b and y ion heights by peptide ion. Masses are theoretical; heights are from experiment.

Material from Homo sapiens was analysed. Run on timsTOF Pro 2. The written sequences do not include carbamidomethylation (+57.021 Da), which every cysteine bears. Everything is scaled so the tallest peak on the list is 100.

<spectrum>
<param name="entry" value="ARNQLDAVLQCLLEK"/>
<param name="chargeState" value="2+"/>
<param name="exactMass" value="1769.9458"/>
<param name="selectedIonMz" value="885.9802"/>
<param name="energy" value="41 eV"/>
<peak_mz>276.155 389.239 502.324 662.354 698.358 769.395 868.464 981.548 1002.565 1109.606 1543.815 1624.848</peak_mz>
<relInt>40.19 100.00 35.40 34.45 46.90 30.15 52.64 38.75 47.85 17.22 25.83 11.00</relInt>
<ann>"y_2" "y_3" "y_4" "y_5" "b_6" "b_7" "b_8" "b_9" "y_8" "b_10" "y_13" "b_14"</ann>
</spectrum>

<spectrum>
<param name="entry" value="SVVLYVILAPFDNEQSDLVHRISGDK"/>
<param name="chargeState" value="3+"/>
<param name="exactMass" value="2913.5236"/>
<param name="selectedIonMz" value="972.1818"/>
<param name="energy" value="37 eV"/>
<peak_mz>286.176 399.260 562.324 661.392 774.476 887.560 958.597 978.974 1014.493 1071.035 1127.577 1177.111 1258.643 1315.185 1364.719</peak_mz>
<relInt>49.78 38.57 84.77 39.45 34.52 38.11 29.59 37.23 100.00 52.93 33.64 40.36 44.38 27.34 27.81</relInt>
<ann>"b_3" "b_4" "b_5" "b_6" "b_7" "b_8" "b_9" "y_17++" "y_18++" "y_19++" "y_20++" "y_21++" "y_22++" "y_23++" "y_24++"</ann>
</spectrum>

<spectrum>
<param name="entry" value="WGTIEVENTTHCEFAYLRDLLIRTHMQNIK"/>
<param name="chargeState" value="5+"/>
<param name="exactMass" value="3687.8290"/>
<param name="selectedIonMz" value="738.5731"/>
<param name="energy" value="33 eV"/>
<peak_mz>244.108 345.156 458.240 587.282 741.417 779.336 815.393 1131.532 1211.130</peak_mz>
<relInt>61.57 56.69 100.00 50.59 89.01 95.75 61.57 26.22 43.90</relInt>
<ann>"b_2" "b_3" "b_4" "b_5" "y_12++" "b_13++" "b_7" "b_10" "y_19++"</ann>
</spectrum>

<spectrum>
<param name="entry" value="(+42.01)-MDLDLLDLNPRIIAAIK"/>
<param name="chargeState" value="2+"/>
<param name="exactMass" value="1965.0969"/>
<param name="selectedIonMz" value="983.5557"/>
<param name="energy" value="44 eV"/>
<peak_mz>260.197 402.169 402.271 515.355 517.196 630.280 743.364 881.593 971.475 995.636 1108.720 1223.747 1336.831 1338.672 1451.756</peak_mz>
<relInt>88.48 99.02 87.50 62.50 82.71 72.12 11.54 54.79 80.76 88.48 58.64 72.12 48.07 31.74 100.00</relInt>
<ann>"y_2" "b_3" "y_4" "y_5" "b_4" "b_5" "b_6" "y_8" "b_8" "y_9" "y_10" "y_11" "y_12" "b_11" "b_12"</ann>
</spectrum>

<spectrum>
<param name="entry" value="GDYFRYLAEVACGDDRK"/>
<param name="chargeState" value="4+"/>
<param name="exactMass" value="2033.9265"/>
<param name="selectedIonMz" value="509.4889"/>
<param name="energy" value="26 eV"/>
<peak_mz>375.664 418.241 750.320 821.357 1115.516</peak_mz>
<relInt>100.00 97.66 41.41 32.03 56.25</relInt>
<ann>"y_6++" "y_3" "y_6" "y_7" "b_9"</ann>
</spectrum>

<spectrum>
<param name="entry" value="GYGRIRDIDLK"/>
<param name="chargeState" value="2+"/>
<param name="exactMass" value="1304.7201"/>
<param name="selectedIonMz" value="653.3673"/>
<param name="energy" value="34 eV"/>
<peak_mz>221.092 260.197 434.215 488.308 603.335 703.400 818.427 872.520 1046.538</peak_mz>
<relInt>100.00 69.04 44.43 55.57 72.22 73.00 75.39 26.20 77.00</relInt>
<ann>"b_2" "y_2" "b_4" "y_4" "y_5" "b_6" "b_7" "y_7" "b_9"</ann>
</spectrum>

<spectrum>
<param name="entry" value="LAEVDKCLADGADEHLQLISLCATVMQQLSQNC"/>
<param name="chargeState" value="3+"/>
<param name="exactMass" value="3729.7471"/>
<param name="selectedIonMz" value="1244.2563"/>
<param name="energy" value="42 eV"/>
<peak_mz>293.091 621.266 1090.039 1146.581 1172.562 1187.072 1226.596 1243.599 1244.585 1280.104</peak_mz>
<relInt>26.73 37.84 18.75 17.71 33.69 43.75 13.54 12.15 100.00 29.52</relInt>
<ann>"y_2" "y_5" "b_20++" "b_21++" "b_11" "y_20++" "b_22++" "b_12" "y_21++" "y_22++"</ann>
</spectrum>

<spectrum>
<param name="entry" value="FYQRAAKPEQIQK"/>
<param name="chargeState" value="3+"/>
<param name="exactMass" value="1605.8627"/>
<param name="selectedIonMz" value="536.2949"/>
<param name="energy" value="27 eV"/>
<peak_mz>371.708 388.255 433.238 516.314 546.285 595.299 610.315 645.357 648.873 666.336 666.857 730.404 730.886 737.373 742.409 865.468 870.504</peak_mz>
<relInt>63.87 30.10 53.22 36.11 43.07 41.21 86.57 47.22 100.00 77.29 27.32 27.32 25.00 42.14 37.50 37.04 33.79</relInt>
<ann>"y_6++" "y_3" "b_7++" "y_4" "b_9++" "b_4" "b_10++" "y_5" "y_11++" "b_5" "b_11++" "y_12++" "b_12++" "b_6" "y_6" "b_7" "y_7"</ann>
</spectrum>

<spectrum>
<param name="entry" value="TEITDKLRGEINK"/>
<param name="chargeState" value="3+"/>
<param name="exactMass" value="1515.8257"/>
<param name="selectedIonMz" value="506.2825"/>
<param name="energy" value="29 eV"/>
<peak_mz>231.098 261.156 344.182 358.706 374.240 479.296 507.783 536.809 560.304 572.304 587.333 628.846 643.875 708.396 716.405 801.435 829.489 957.584 1072.611 1173.659 1370.727</peak_mz>
<relInt>31.01 14.01 8.92 10.19 35.67 38.84 18.90 86.43 17.63 38.84 100.00 24.84 96.19 53.91 14.44 12.32 16.56 12.32 11.25 16.35 15.92</relInt>
<ann>"b_2" "y_2" "b_3" "y_6++" "y_3" "y_8++" "b_9++" "y_9++" "y_5" "b_10++" "y_10++" "b_11++" "y_11++" "y_12++" "y_6" "b_7" "y_7" "y_8" "y_9" "y_10" "b_12"</ann>
</spectrum>

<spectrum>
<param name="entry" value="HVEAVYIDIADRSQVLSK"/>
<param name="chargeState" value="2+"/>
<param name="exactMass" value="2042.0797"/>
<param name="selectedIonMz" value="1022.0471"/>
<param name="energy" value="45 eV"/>
<peak_mz>366.177 536.283 699.346 812.430 817.489 927.457 1003.553 1116.637 1469.738</peak_mz>
<relInt>48.41 100.00 50.98 62.40 35.03 45.21 31.20 69.43 5.73</relInt>
<ann>"b_3" "b_5" "b_6" "b_7" "y_7" "b_8" "y_9" "y_10" "b_13"</ann>
</spectrum>